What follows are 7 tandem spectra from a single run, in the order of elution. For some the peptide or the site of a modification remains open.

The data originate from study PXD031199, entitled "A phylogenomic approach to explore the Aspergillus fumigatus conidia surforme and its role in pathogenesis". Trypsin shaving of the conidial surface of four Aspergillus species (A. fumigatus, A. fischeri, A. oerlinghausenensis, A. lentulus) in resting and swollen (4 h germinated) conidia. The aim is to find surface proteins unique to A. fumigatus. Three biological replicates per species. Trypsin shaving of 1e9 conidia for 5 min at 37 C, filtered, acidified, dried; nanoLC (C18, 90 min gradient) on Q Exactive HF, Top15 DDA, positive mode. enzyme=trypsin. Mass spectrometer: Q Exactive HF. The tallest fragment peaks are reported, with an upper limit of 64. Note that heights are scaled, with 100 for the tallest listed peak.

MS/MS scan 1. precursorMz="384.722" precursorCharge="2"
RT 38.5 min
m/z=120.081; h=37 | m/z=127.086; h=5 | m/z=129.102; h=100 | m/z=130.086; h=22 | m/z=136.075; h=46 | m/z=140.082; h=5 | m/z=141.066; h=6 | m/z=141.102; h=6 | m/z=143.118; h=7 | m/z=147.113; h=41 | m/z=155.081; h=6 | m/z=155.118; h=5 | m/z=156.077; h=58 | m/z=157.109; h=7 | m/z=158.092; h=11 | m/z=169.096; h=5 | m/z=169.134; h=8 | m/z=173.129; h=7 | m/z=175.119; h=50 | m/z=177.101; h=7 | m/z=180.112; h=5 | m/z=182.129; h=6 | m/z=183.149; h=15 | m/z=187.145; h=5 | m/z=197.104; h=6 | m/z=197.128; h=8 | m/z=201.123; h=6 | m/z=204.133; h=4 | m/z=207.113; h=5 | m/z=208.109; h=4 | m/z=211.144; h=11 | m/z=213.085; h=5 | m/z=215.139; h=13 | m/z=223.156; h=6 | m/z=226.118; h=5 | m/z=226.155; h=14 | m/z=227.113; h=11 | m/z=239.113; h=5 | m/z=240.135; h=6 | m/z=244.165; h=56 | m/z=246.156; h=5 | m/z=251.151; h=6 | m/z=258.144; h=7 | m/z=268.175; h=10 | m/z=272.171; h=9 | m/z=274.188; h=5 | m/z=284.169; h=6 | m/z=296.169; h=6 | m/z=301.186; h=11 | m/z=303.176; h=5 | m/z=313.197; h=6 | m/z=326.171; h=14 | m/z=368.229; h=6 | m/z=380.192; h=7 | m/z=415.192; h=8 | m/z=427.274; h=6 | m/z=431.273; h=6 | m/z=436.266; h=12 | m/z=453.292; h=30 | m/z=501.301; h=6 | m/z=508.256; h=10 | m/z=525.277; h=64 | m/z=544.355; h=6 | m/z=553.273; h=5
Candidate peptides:
1. RGVPDPK [0.80]
Fragment ions:
m/z=120.081; h=37; label=? | m/z=127.086; h=5; label=? | m/z=129.102; h=100; label=y1-H2O | m/z=130.086; h=22; label=y1-NH3 | m/z=136.075; h=46; label=? | m/z=140.082; h=5; label=? | m/z=141.066; h=6; label=? | m/z=141.102; h=6; label=? | m/z=143.118; h=7; label=? | m/z=147.113; h=41; label=y1 | m/z=155.081; h=6; label=? | m/z=155.118; h=5; label=? | m/z=156.077; h=58; label=? | m/z=157.109; h=7; label=? | m/z=158.092; h=11; label=? | m/z=169.096; h=5; label=? | m/z=169.134; h=8; label=? | m/z=173.129; h=7; label=? | m/z=175.119; h=50; label=? | m/z=177.101; h=7; label=? | m/z=180.112; h=5; label=? | m/z=182.129; h=6; label=? | m/z=183.149; h=15; label=? | m/z=187.145; h=5; label=? | m/z=197.104; h=6; label=b2-NH3 | m/z=197.128; h=8; label=? | m/z=201.123; h=6; label=? | m/z=204.133; h=4; label=? | m/z=207.113; h=5; label=? | m/z=208.109; h=4; label=? | m/z=211.144; h=11; label=? | m/z=213.085; h=5; label=? | m/z=215.139; h=13; label=? | m/z=223.156; h=6; label=? | m/z=226.118; h=5; label=? | m/z=226.155; h=14; label=y2-H2O | m/z=227.113; h=11; label=? | m/z=239.113; h=5; label=? | m/z=240.135; h=6; label=? | m/z=244.165; h=56; label=y2 | m/z=246.156; h=5; label=? | m/z=251.151; h=6; label=? | m/z=258.144; h=7; label=? | m/z=268.175; h=10; label=? | m/z=272.171; h=9; label=? | m/z=274.188; h=5; label=? | m/z=284.169; h=6; label=? | m/z=296.169; h=6; label=b3-NH3 | m/z=301.186; h=11; label=? | m/z=303.176; h=5; label=? | m/z=313.197; h=6; label=b3 | m/z=326.171; h=14; label=? | m/z=368.229; h=6; label=? | m/z=380.192; h=7; label=? | m/z=415.192; h=8; label=? | m/z=427.274; h=6; label=? | m/z=431.273; h=6; label=? | m/z=436.266; h=12; label=? | m/z=453.292; h=30; label=? | m/z=501.301; h=6; label=? | m/z=508.256; h=10; label=b5-NH3 | m/z=525.277; h=64; label=b5 | m/z=544.355; h=6; label=? | m/z=553.273; h=5; label=?

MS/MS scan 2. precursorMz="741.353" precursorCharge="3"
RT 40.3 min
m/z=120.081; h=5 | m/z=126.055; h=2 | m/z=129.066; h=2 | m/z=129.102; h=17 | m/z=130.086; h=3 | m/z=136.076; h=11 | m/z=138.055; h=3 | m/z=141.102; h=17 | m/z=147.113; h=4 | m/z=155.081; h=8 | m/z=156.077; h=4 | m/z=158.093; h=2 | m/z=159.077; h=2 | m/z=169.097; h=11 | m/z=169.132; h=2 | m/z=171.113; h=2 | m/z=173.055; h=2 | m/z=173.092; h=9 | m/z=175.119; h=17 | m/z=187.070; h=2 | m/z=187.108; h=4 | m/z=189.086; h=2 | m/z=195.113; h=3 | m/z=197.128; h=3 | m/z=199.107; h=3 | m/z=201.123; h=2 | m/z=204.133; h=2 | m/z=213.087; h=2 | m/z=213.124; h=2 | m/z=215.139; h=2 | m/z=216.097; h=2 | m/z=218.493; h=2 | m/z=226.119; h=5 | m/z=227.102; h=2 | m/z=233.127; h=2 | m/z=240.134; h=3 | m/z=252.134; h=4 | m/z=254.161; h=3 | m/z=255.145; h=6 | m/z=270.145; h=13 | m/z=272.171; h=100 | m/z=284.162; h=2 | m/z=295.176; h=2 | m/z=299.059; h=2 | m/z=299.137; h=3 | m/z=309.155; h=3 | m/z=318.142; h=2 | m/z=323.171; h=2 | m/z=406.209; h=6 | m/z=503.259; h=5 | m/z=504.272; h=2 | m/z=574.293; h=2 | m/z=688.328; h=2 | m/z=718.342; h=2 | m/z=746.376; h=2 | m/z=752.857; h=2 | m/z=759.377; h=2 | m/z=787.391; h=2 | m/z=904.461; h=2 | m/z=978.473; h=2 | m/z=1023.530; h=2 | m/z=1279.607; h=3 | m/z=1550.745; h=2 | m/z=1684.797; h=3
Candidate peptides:
1. KPNYIHAPPEEADEQQEAR [0.45]
Fragment ions:
m/z=120.081; h=5; label=? | m/z=126.055; h=2; label=? | m/z=129.066; h=2; label=? | m/z=129.102; h=17; label=? | m/z=130.086; h=3; label=? | m/z=136.076; h=11; label=Imm-Y | m/z=138.055; h=3; label=? | m/z=141.102; h=17; label=? | m/z=147.113; h=4; label=? | m/z=155.081; h=8; label=? | m/z=156.077; h=4; label=? | m/z=158.093; h=2; label=y1-NH3 | m/z=159.077; h=2; label=? | m/z=169.097; h=11; label=? | m/z=169.132; h=2; label=? | m/z=171.113; h=2; label=? | m/z=173.055; h=2; label=? | m/z=173.092; h=9; label=? | m/z=175.119; h=17; label=y1 | m/z=187.070; h=2; label=? | m/z=187.108; h=4; label=? | m/z=189.086; h=2; label=? | m/z=195.113; h=3; label=? | m/z=197.128; h=3; label=? | m/z=199.107; h=3; label=? | m/z=201.123; h=2; label=? | m/z=204.133; h=2; label=? | m/z=213.087; h=2; label=? | m/z=213.124; h=2; label=? | m/z=215.139; h=2; label=? | m/z=216.097; h=2; label=? | m/z=218.493; h=2; label=? | m/z=226.119; h=5; label=? | m/z=227.102; h=2; label=? | m/z=233.127; h=2; label=? | m/z=240.134; h=3; label=? | m/z=252.134; h=4; label=b4 2+ | m/z=254.161; h=3; label=? | m/z=255.145; h=6; label=? | m/z=270.145; h=13; label=? | m/z=272.171; h=100; label=? | m/z=284.162; h=2; label=? | m/z=295.176; h=2; label=? | m/z=299.059; h=2; label=? | m/z=299.137; h=3; label=? | m/z=309.155; h=3; label=? | m/z=318.142; h=2; label=? | m/z=323.171; h=2; label=b3-NH3 | m/z=406.209; h=6; label=? | m/z=503.259; h=5; label=b4 | m/z=504.272; h=2; label=? | m/z=574.293; h=2; label=b10 2+ | m/z=688.328; h=2; label=? | m/z=718.342; h=2; label=? | m/z=746.376; h=2; label=? | m/z=752.857; h=2; label=? | m/z=759.377; h=2; label=? | m/z=787.391; h=2; label=? | m/z=904.461; h=2; label=b8-NH3 | m/z=978.473; h=2; label=? | m/z=1023.530; h=2; label=? | m/z=1279.607; h=3; label=? | m/z=1550.745; h=2; label=? | m/z=1684.797; h=3; label=?

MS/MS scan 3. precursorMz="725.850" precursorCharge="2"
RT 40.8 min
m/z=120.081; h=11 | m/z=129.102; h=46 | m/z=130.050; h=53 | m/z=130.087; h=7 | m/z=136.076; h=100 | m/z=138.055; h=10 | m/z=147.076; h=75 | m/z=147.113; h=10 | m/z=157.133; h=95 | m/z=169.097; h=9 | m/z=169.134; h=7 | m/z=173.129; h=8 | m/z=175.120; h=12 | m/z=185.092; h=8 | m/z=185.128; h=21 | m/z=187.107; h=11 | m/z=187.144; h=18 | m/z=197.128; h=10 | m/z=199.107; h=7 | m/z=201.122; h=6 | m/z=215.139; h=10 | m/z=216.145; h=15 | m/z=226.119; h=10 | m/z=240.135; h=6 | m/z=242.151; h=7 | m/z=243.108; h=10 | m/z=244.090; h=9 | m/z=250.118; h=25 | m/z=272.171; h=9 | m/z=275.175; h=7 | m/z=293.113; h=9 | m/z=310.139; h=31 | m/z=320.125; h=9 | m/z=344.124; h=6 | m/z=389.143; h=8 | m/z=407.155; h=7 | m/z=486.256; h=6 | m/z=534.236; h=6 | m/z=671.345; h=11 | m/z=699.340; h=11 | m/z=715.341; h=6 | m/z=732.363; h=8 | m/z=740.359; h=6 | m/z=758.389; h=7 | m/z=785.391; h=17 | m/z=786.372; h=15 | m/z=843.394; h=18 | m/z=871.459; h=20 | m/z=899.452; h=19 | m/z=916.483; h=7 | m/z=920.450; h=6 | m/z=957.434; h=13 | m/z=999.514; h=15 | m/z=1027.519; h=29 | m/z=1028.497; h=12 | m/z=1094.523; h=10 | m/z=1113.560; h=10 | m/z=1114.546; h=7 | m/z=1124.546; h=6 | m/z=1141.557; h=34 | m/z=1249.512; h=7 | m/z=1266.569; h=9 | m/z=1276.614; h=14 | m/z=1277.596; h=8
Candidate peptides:
1. AIGDARDSLQNYQ [0.99]
Calculated mass: 1449.6848 Da
Source protein: Hydrophobic surface binding protein A (NFIA_004090, A1DK14)
Fragment ions:
m/z=120.081; h=11; label=? | m/z=129.102; h=46; label=? | m/z=130.050; h=53; label=y1-NH3 | m/z=130.087; h=7; label=? | m/z=136.076; h=100; label=Imm-Y | m/z=138.055; h=10; label=? | m/z=147.076; h=75; label=y1 | m/z=147.113; h=10; label=? | m/z=157.133; h=95; label=a2 | m/z=169.097; h=9; label=? | m/z=169.134; h=7; label=? | m/z=173.129; h=8; label=internal-SL-CO | m/z=175.120; h=12; label=? | m/z=185.092; h=8; label=? | m/z=185.128; h=21; label=b2 | m/z=187.107; h=11; label=? | m/z=187.144; h=18; label=? | m/z=197.128; h=10; label=? | m/z=199.107; h=7; label=? | m/z=201.122; h=6; label=internal-SL | m/z=215.139; h=10; label=? | m/z=216.145; h=15; label=? | m/z=226.119; h=10; label=? | m/z=240.135; h=6; label=? | m/z=242.151; h=7; label=b3 | m/z=243.108; h=10; label=internal-QN | m/z=244.090; h=9; label=internal-GDA | m/z=250.118; h=25; label=? | m/z=272.171; h=9; label=? | m/z=275.175; h=7; label=? | m/z=293.113; h=9; label=y2-NH3 | m/z=310.139; h=31; label=y2 | m/z=320.125; h=9; label=? | m/z=344.124; h=6; label=? | m/z=389.143; h=8; label=? | m/z=407.155; h=7; label=y3-NH3 | m/z=486.256; h=6; label=? | m/z=534.236; h=6; label=? | m/z=671.345; h=11; label=a7 | m/z=699.340; h=11; label=b7 | m/z=715.341; h=6; label=? | m/z=732.363; h=8; label=? | m/z=740.359; h=6; label=? | m/z=758.389; h=7; label=? | m/z=785.391; h=17; label=? | m/z=786.372; h=15; label=b8 | m/z=843.394; h=18; label=? | m/z=871.459; h=20; label=a9 | m/z=899.452; h=19; label=b9 | m/z=916.483; h=7; label=? | m/z=920.450; h=6; label=? | m/z=957.434; h=13; label=? | m/z=999.514; h=15; label=a10 | m/z=1027.519; h=29; label=b10 | m/z=1028.497; h=12; label=? | m/z=1094.523; h=10; label=y9 | m/z=1113.560; h=10; label=a11 | m/z=1114.546; h=7; label=? | m/z=1124.546; h=6; label=? | m/z=1141.557; h=34; label=b11 | m/z=1249.512; h=7; label=? | m/z=1266.569; h=9; label=y11 | m/z=1276.614; h=14; label=? | m/z=1277.596; h=8; label=?

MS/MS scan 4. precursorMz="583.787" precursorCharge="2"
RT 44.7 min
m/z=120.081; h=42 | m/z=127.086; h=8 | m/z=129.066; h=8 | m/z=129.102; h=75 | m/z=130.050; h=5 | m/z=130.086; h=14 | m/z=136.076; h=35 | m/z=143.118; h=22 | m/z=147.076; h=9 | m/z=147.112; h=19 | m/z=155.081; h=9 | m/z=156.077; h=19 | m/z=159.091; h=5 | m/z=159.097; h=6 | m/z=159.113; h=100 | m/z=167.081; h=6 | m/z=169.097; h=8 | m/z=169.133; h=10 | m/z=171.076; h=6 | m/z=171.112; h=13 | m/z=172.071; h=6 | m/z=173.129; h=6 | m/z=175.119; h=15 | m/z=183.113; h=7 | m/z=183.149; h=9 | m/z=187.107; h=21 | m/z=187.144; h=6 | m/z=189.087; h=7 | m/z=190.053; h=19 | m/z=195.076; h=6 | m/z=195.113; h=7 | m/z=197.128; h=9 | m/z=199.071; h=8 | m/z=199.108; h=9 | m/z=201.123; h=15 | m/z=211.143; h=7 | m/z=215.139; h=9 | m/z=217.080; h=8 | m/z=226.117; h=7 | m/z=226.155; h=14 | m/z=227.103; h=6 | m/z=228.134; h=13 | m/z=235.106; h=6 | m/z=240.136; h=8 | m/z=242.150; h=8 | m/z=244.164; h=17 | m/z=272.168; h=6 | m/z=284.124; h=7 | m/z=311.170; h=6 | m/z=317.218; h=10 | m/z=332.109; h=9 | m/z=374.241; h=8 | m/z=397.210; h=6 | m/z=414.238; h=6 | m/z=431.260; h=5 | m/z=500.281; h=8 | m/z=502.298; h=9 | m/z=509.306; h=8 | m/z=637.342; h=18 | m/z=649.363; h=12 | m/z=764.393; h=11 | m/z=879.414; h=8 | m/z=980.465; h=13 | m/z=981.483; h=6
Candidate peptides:
1. SVTDDFANGIK [0.99]
Calculated mass: 1165.5615 Da
Fragment ions:
m/z=120.081; h=42; label=Imm-F | m/z=127.086; h=8; label=? | m/z=129.066; h=8; label=? | m/z=129.102; h=75; label=y1-H2O | m/z=130.050; h=5; label=? | m/z=130.086; h=14; label=y1-NH3 | m/z=136.076; h=35; label=? | m/z=143.118; h=22; label=? | m/z=147.076; h=9; label=? | m/z=147.112; h=19; label=y1 | m/z=155.081; h=9; label=? | m/z=156.077; h=19; label=? | m/z=159.091; h=5; label=? | m/z=159.097; h=6; label=? | m/z=159.113; h=100; label=a2 | m/z=167.081; h=6; label=? | m/z=169.097; h=8; label=b2-H2O | m/z=169.133; h=10; label=? | m/z=171.076; h=6; label=? | m/z=171.112; h=13; label=? | m/z=172.071; h=6; label=? | m/z=173.129; h=6; label=? | m/z=175.119; h=15; label=? | m/z=183.113; h=7; label=? | m/z=183.149; h=9; label=? | m/z=187.107; h=21; label=b2 | m/z=187.144; h=6; label=? | m/z=189.087; h=7; label=? | m/z=190.053; h=19; label=? | m/z=195.076; h=6; label=? | m/z=195.113; h=7; label=? | m/z=197.128; h=9; label=? | m/z=199.071; h=8; label=? | m/z=199.108; h=9; label=? | m/z=201.123; h=15; label=? | m/z=211.143; h=7; label=? | m/z=215.139; h=9; label=? | m/z=217.080; h=8; label=? | m/z=226.117; h=7; label=? | m/z=226.155; h=14; label=? | m/z=227.103; h=6; label=? | m/z=228.134; h=13; label=? | m/z=235.106; h=6; label=? | m/z=240.136; h=8; label=? | m/z=242.150; h=8; label=? | m/z=244.164; h=17; label=? | m/z=272.168; h=6; label=? | m/z=284.124; h=7; label=? | m/z=311.170; h=6; label=? | m/z=317.218; h=10; label=y3 | m/z=332.109; h=9; label=internal-TDD | m/z=374.241; h=8; label=? | m/z=397.210; h=6; label=? | m/z=414.238; h=6; label=y4-NH3 | m/z=431.260; h=5; label=y4 | m/z=500.281; h=8; label=? | m/z=502.298; h=9; label=y5 | m/z=509.306; h=8; label=? | m/z=637.342; h=18; label=? | m/z=649.363; h=12; label=y6 | m/z=764.393; h=11; label=y7 | m/z=879.414; h=8; label=y8 | m/z=980.465; h=13; label=y9 | m/z=981.483; h=6; label=?

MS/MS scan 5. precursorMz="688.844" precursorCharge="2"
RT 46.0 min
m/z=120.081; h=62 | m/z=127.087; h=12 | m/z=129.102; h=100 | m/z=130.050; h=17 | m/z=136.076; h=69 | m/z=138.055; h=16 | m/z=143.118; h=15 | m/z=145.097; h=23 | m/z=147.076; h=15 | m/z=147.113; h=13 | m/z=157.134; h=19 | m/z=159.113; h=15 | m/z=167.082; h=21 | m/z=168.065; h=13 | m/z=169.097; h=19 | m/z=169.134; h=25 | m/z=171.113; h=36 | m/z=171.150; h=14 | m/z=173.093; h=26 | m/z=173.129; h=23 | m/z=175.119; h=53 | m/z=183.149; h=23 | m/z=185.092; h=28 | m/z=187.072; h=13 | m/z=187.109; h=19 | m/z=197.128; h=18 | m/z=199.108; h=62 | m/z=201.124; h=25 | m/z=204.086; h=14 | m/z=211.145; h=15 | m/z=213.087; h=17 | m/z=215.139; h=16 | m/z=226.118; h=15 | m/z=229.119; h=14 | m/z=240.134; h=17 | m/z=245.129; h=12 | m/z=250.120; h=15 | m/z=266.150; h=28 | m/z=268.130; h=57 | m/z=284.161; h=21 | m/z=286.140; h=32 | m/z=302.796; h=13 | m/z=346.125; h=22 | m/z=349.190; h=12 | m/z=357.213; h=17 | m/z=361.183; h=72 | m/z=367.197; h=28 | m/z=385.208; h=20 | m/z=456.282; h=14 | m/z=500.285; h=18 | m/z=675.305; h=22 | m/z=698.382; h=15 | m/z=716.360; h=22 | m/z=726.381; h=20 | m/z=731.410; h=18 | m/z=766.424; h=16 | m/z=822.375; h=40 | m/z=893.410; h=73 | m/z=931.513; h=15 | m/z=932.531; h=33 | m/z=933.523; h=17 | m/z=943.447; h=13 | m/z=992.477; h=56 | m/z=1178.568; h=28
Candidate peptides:
1. TPSVVAFAQDGER [0.99]
Calculated mass: 1375.6732 Da
Fragment ions:
m/z=120.081; h=62; label=Imm-F | m/z=127.087; h=12; label=? | m/z=129.102; h=100; label=? | m/z=130.050; h=17; label=? | m/z=136.076; h=69; label=? | m/z=138.055; h=16; label=? | m/z=143.118; h=15; label=? | m/z=145.097; h=23; label=? | m/z=147.076; h=15; label=? | m/z=147.113; h=13; label=? | m/z=157.134; h=19; label=? | m/z=159.113; h=15; label=? | m/z=167.082; h=21; label=? | m/z=168.065; h=13; label=? | m/z=169.097; h=19; label=? | m/z=169.134; h=25; label=? | m/z=171.113; h=36; label=a2 | m/z=171.150; h=14; label=? | m/z=173.093; h=26; label=? | m/z=173.129; h=23; label=? | m/z=175.119; h=53; label=y1 | m/z=183.149; h=23; label=? | m/z=185.092; h=28; label=? | m/z=187.072; h=13; label=? | m/z=187.109; h=19; label=? | m/z=197.128; h=18; label=? | m/z=199.108; h=62; label=b2 | m/z=201.124; h=25; label=? | m/z=204.086; h=14; label=? | m/z=211.145; h=15; label=? | m/z=213.087; h=17; label=? | m/z=215.139; h=16; label=? | m/z=226.118; h=15; label=? | m/z=229.119; h=14; label=? | m/z=240.134; h=17; label=? | m/z=245.129; h=12; label=? | m/z=250.120; h=15; label=? | m/z=266.150; h=28; label=internal-PSV-H2O | m/z=268.130; h=57; label=b3-H2O | m/z=284.161; h=21; label=internal-PSV | m/z=286.140; h=32; label=b3 | m/z=302.796; h=13; label=? | m/z=346.125; h=22; label=? | m/z=349.190; h=12; label=? | m/z=357.213; h=17; label=a4 | m/z=361.183; h=72; label=y3 | m/z=367.197; h=28; label=b4-H2O | m/z=385.208; h=20; label=b4 | m/z=456.282; h=14; label=? | m/z=500.285; h=18; label=? | m/z=675.305; h=22; label=y6 | m/z=698.382; h=15; label=? | m/z=716.360; h=22; label=? | m/z=726.381; h=20; label=? | m/z=731.410; h=18; label=? | m/z=766.424; h=16; label=? | m/z=822.375; h=40; label=y7 | m/z=893.410; h=73; label=y8 | m/z=931.513; h=15; label=? | m/z=932.531; h=33; label=? | m/z=933.523; h=17; label=? | m/z=943.447; h=13; label=? | m/z=992.477; h=56; label=y9 | m/z=1178.568; h=28; label=?

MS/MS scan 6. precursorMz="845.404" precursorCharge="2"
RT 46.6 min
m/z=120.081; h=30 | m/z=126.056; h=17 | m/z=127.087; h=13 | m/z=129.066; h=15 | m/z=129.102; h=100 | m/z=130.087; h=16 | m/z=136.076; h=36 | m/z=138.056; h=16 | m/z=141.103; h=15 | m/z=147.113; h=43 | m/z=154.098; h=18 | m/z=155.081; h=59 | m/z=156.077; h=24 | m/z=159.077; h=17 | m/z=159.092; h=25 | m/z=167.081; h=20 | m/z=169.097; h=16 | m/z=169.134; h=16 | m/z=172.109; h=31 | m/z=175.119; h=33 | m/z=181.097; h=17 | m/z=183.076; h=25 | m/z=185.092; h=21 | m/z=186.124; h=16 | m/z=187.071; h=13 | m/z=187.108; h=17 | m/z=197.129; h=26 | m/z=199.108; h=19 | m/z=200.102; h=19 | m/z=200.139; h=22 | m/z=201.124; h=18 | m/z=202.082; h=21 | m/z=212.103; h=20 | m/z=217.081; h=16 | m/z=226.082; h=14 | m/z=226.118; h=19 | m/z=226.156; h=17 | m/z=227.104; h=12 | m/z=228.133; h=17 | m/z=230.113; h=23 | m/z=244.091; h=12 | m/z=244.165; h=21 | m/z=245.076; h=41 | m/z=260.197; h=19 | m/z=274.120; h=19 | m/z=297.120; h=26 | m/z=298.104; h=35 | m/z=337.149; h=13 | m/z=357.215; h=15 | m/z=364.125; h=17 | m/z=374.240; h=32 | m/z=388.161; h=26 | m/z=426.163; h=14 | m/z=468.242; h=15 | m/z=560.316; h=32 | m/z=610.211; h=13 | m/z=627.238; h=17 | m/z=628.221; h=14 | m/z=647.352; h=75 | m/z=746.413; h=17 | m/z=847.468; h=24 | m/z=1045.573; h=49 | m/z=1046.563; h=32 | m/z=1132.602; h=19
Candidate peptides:
1. QADENSPTTVSWNIK [0.99]
Calculated mass: 1688.8006 Da
Fragment ions:
m/z=120.081; h=30; label=? | m/z=126.056; h=17; label=? | m/z=127.087; h=13; label=? | m/z=129.066; h=15; label=? | m/z=129.102; h=100; label=y1-H2O | m/z=130.087; h=16; label=y1-NH3 | m/z=136.076; h=36; label=? | m/z=138.056; h=16; label=? | m/z=141.103; h=15; label=? | m/z=147.113; h=43; label=y1 | m/z=154.098; h=18; label=? | m/z=155.081; h=59; label=? | m/z=156.077; h=24; label=? | m/z=159.077; h=17; label=? | m/z=159.092; h=25; label=Imm-W | m/z=167.081; h=20; label=? | m/z=169.097; h=16; label=? | m/z=169.134; h=16; label=? | m/z=172.109; h=31; label=a2 | m/z=175.119; h=33; label=? | m/z=181.097; h=17; label=? | m/z=183.076; h=25; label=b2-NH3 | m/z=185.092; h=21; label=? | m/z=186.124; h=16; label=? | m/z=187.071; h=13; label=? | m/z=187.108; h=17; label=? | m/z=197.129; h=26; label=? | m/z=199.108; h=19; label=? | m/z=200.102; h=19; label=b2 | m/z=200.139; h=22; label=? | m/z=201.124; h=18; label=? | m/z=202.082; h=21; label=? | m/z=212.103; h=20; label=? | m/z=217.081; h=16; label=? | m/z=226.082; h=14; label=? | m/z=226.118; h=19; label=? | m/z=226.156; h=17; label=? | m/z=227.104; h=12; label=? | m/z=228.133; h=17; label=? | m/z=230.113; h=23; label=? | m/z=244.091; h=12; label=? | m/z=244.165; h=21; label=? | m/z=245.076; h=41; label=? | m/z=260.197; h=19; label=y2 | m/z=274.120; h=19; label=? | m/z=297.120; h=26; label=b3-H2O | m/z=298.104; h=35; label=b3-NH3 | m/z=337.149; h=13; label=? | m/z=357.215; h=15; label=y3-NH3 | m/z=364.125; h=17; label=? | m/z=374.240; h=32; label=y3 | m/z=388.161; h=26; label=internal-SWN | m/z=426.163; h=14; label=b4-H2O | m/z=468.242; h=15; label=? | m/z=560.316; h=32; label=y4 | m/z=610.211; h=13; label=? | m/z=627.238; h=17; label=b6-H2O | m/z=628.221; h=14; label=b6-NH3 | m/z=647.352; h=75; label=y5 | m/z=746.413; h=17; label=y6 | m/z=847.468; h=24; label=y7 | m/z=1045.573; h=49; label=y9 | m/z=1046.563; h=32; label=? | m/z=1132.602; h=19; label=y10

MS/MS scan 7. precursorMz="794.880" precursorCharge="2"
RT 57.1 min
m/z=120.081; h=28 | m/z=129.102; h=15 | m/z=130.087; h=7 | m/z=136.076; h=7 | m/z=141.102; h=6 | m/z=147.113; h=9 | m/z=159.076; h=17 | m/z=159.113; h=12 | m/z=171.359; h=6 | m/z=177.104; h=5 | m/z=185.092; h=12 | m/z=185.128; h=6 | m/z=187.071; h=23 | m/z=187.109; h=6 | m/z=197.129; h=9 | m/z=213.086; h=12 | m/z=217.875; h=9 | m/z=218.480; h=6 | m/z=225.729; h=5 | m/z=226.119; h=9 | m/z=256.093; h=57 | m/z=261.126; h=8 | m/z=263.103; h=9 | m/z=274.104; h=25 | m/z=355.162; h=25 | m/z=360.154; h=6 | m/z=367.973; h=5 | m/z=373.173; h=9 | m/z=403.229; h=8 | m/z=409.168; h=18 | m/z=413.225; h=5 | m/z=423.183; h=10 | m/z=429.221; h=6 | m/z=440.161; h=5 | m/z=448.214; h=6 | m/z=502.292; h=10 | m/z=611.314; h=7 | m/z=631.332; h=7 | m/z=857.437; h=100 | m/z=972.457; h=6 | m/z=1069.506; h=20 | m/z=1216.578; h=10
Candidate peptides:
1. DASVFPDPEEVRLD [0.99]
Calculated mass: 1587.7417 Da
Fragment ions:
m/z=120.081; h=28; label=Imm-F | m/z=129.102; h=15; label=? | m/z=130.087; h=7; label=? | m/z=136.076; h=7; label=? | m/z=141.102; h=6; label=? | m/z=147.113; h=9; label=? | m/z=159.076; h=17; label=a2 | m/z=159.113; h=12; label=internal-SV-CO | m/z=171.359; h=6; label=? | m/z=177.104; h=5; label=? | m/z=185.092; h=12; label=internal-PD-CO | m/z=185.128; h=6; label=? | m/z=187.071; h=23; label=b2 | m/z=187.109; h=6; label=internal-SV | m/z=197.129; h=9; label=? | m/z=213.086; h=12; label=internal-PD | m/z=217.875; h=9; label=? | m/z=218.480; h=6; label=? | m/z=225.729; h=5; label=? | m/z=226.119; h=9; label=? | m/z=256.093; h=57; label=b3-H2O | m/z=261.126; h=8; label=? | m/z=263.103; h=9; label=? | m/z=274.104; h=25; label=b3 | m/z=355.162; h=25; label=b4-H2O | m/z=360.154; h=6; label=internal-FPD | m/z=367.973; h=5; label=? | m/z=373.173; h=9; label=b4 | m/z=403.229; h=8; label=y3 | m/z=409.168; h=18; label=? | m/z=413.225; h=5; label=? | m/z=423.183; h=10; label=? | m/z=429.221; h=6; label=y7 2+ | m/z=440.161; h=5; label=? | m/z=448.214; h=6; label=? | m/z=502.292; h=10; label=y4 | m/z=611.314; h=7; label=internal-PEEVR | m/z=631.332; h=7; label=y5 | m/z=857.437; h=100; label=y7 | m/z=972.457; h=6; label=y8 | m/z=1069.506; h=20; label=y9 | m/z=1216.578; h=10; label=y10